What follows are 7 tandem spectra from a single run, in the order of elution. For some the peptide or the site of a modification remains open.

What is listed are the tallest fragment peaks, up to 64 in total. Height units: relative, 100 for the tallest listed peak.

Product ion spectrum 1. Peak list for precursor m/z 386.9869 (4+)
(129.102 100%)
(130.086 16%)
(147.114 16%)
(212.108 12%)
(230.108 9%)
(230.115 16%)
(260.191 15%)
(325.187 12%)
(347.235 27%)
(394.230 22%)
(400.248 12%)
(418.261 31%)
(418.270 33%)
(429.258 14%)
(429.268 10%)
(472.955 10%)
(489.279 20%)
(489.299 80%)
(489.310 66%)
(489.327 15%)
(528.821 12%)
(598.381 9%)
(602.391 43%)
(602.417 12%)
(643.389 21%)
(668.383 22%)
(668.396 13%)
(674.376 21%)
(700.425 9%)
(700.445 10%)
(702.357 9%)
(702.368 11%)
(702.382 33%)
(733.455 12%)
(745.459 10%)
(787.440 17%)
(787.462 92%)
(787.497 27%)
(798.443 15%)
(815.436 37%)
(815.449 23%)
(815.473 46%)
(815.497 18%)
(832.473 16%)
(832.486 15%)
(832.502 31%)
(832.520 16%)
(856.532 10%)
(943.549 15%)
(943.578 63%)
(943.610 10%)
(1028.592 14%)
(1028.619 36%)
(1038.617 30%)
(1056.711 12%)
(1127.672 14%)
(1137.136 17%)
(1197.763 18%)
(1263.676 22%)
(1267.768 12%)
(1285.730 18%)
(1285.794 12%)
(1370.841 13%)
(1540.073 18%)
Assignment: SGKRLGCIKIAASLK, fairly high
Share of listed intensity explained: 45%
Backbone bonds with an ion: 9 of 14
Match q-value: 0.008
Fragment ions: y(1)-H2O at 129.102, y(1)-NH3 at 130.086, y(1) at 147.114, int. AAS at 230.115, y(2) at 260.191, y(3) at 347.235, b(12)+++ at 400.248, y(4) at 418.270, b(4) at 429.258, y(5) at 489.299, b(10)++ at 528.821, y(6) at 602.391, b(13)++ at 643.389, a(7) at 674.376, b(7) at 702.368, a(8) at 787.462, b(8)-NH3 at 798.443, b(8) at 815.449, b(9) at 943.549, b(10)-H2O at 1038.617, b(11) at 1127.672, b(13)-H2O at 1267.768, b(13) at 1285.730

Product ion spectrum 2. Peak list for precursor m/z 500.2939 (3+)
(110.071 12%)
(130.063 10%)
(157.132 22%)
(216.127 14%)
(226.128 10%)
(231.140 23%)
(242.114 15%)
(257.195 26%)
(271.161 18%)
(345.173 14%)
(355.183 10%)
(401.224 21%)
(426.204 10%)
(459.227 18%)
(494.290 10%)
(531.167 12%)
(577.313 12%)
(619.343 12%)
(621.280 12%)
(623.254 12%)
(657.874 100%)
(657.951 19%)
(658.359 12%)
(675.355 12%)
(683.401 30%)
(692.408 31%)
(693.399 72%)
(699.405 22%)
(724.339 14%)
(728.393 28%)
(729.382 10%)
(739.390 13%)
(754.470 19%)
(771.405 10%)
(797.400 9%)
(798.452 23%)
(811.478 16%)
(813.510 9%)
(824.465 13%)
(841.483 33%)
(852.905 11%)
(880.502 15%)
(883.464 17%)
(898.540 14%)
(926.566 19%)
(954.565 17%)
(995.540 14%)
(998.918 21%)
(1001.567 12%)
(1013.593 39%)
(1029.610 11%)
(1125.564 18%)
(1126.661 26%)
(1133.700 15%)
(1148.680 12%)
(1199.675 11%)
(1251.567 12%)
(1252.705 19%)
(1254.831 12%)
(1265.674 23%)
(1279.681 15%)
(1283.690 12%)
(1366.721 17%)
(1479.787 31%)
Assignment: LASTLSKVREQLGP, high
Share of listed intensity explained: 35%
Backbone bonds with an ion: 8 of 13
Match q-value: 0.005
Fragment ions: a(2) at 157.132, p-H2O+++ at 494.290, y(12)++ at 657.874, b(7)-H2O at 683.401, b(13)++ at 692.408, y(13)++ at 693.399, y(6) at 699.405, y(7) at 798.452, y(8) at 926.566, y(9)-H2O at 995.540, y(9) at 1013.593, y(10) at 1126.661, b(13)-NH3 at 1366.721

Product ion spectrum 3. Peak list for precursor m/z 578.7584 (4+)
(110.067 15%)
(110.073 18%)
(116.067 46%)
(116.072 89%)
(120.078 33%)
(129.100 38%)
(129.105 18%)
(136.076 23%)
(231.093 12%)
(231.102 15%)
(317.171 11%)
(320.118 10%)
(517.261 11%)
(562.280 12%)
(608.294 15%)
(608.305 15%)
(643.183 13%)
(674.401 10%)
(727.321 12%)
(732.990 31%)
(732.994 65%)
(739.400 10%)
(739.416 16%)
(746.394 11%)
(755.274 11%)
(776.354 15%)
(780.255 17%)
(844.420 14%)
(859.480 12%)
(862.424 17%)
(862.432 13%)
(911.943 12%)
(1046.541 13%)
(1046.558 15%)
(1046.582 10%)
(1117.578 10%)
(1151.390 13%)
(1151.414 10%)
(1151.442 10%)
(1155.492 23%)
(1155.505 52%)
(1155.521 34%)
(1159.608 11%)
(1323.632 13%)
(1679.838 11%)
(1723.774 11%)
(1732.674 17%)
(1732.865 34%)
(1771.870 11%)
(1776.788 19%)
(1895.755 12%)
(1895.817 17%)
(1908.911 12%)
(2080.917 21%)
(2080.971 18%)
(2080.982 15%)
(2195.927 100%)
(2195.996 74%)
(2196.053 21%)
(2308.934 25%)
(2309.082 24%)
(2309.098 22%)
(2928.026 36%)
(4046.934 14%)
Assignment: unknown

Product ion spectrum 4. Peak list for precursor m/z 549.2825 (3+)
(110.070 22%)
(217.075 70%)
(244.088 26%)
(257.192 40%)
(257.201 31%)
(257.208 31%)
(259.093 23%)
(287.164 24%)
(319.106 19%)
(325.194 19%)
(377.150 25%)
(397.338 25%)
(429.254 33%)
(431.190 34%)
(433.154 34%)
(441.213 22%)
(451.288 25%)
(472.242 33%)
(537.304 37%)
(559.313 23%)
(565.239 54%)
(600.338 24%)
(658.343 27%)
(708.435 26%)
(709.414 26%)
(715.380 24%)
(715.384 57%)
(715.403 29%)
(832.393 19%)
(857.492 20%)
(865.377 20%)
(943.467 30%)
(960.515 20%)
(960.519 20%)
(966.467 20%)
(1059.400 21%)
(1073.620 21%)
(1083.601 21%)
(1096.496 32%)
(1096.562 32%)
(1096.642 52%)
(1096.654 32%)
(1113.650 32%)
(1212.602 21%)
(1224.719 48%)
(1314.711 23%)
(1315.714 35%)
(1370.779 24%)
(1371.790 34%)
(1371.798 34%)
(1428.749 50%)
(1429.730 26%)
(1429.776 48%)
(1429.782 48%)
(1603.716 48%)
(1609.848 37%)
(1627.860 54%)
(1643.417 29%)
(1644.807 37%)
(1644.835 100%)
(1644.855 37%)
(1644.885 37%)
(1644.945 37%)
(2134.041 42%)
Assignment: SENEIICNALQRQK, medium
Fragment ions: b(2) at 217.075, y(7)++ at 429.254, y(8)-NH3++ at 472.242, y(9)++ at 537.304, y(4) at 559.313, y(11)++ at 658.343, y(12)++ at 715.384, y(7) at 857.492, y(8)-NH3 at 943.467, y(8) at 960.515, y(9) at 1073.620, y(11) at 1315.714, y(12) at 1429.776

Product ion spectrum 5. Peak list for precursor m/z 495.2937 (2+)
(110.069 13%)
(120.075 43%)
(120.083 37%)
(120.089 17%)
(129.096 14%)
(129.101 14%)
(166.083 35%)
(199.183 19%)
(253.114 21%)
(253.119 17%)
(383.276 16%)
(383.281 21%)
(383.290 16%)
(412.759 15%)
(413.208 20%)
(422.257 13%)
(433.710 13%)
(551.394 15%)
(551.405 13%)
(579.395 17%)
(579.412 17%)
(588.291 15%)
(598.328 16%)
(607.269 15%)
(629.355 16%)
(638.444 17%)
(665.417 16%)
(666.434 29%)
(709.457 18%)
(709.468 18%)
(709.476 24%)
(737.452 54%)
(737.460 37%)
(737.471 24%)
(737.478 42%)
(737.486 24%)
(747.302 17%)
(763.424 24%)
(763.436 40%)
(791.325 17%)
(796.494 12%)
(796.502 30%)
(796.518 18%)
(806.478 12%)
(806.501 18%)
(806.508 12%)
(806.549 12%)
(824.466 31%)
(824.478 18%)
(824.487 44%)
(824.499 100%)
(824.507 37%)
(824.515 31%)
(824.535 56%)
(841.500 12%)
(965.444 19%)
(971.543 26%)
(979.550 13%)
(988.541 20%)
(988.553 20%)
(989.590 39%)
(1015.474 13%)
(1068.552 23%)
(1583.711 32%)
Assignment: none found

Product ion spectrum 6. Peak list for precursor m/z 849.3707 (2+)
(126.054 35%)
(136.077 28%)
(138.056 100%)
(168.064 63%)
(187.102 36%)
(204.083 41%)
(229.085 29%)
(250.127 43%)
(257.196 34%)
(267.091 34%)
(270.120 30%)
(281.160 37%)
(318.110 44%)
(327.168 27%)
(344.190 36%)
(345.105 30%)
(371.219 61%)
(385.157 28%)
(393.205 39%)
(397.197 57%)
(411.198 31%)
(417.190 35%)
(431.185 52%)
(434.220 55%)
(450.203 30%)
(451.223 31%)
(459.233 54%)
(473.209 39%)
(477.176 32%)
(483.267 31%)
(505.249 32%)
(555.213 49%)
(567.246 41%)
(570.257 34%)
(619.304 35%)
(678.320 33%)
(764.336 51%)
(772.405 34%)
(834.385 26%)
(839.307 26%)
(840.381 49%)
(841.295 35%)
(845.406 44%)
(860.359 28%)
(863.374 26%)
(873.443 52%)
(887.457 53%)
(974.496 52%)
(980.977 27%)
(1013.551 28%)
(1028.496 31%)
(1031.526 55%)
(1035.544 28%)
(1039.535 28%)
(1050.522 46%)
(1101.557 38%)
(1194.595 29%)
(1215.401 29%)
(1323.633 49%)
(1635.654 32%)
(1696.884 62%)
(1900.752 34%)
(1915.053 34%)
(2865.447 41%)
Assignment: DGEDSYGTTITFSHPA, fairly high
Share of listed intensity explained: 15%
Backbone bonds with an ion: 7 of 15
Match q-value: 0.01
Fragment ions: Imm-Y at 136.077, y(2) at 187.102, y(4) at 411.198, y(7) at 772.405, p-H2O++ at 840.381, y(8) at 873.443, y(9) at 974.496, y(10) at 1031.526, y(11) at 1194.595

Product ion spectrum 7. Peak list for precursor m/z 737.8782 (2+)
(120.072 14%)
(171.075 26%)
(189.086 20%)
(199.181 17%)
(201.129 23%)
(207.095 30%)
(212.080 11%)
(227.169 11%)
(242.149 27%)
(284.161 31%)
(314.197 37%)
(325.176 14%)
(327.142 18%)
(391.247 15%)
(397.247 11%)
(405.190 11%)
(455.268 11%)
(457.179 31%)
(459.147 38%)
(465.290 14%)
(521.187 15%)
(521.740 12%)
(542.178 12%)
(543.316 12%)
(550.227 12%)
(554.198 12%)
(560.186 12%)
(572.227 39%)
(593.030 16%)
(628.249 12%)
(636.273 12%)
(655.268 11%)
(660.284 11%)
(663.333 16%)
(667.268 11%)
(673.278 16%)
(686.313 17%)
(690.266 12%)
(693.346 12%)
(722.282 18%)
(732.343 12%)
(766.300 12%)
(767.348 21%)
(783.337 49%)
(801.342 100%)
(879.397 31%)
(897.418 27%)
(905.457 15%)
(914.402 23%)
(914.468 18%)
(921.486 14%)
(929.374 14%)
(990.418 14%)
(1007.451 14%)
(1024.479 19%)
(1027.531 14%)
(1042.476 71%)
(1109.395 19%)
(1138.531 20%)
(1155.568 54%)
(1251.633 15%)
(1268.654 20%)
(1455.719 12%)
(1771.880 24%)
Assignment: IDNNDTQLQIIST, high
Share of listed intensity explained: 46%
Backbone bonds with an ion: 7 of 12
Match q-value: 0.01
Fragment ions: y(2)-H2O at 189.086, a(2) at 201.129, y(2) at 207.095, int. QL at 242.149, int. DNND at 459.147, y(5)-H2O at 543.316, b(5) at 572.227, b(6)-H2O at 655.268, b(6) at 673.278, b(7)-H2O at 783.337, b(7) at 801.342, b(8)-NH3 at 897.418, b(8) at 914.402, b(9)-H2O at 1024.479, b(9) at 1042.476, b(10)-NH3 at 1138.531, b(10) at 1155.568, b(11)-NH3 at 1251.633, b(11) at 1268.654

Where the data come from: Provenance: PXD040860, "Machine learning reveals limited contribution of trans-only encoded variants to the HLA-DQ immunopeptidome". The specimen is from Homo sapiens. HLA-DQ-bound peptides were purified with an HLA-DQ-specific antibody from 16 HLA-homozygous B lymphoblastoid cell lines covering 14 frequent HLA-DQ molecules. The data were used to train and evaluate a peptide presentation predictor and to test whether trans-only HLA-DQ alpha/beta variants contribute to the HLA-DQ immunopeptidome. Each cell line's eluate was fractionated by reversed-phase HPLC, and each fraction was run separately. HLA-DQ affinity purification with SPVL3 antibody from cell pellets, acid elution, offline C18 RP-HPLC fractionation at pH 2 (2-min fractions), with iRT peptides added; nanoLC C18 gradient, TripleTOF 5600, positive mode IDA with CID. Conditions of this sample: run type: fraction series; strain: IHW09013; material: HLA-homozygous B lymphoblastoid cells; medium: RPMI with 15% fetal bovine serum and sodium pyruvate; extract: HLA-DQ-bound peptides (SPVL3 antibody affinity eluate); fraction: RP-HPLC fraction 20. These are peptides measured without any protease digest. The instrument was TripleTOF 5600.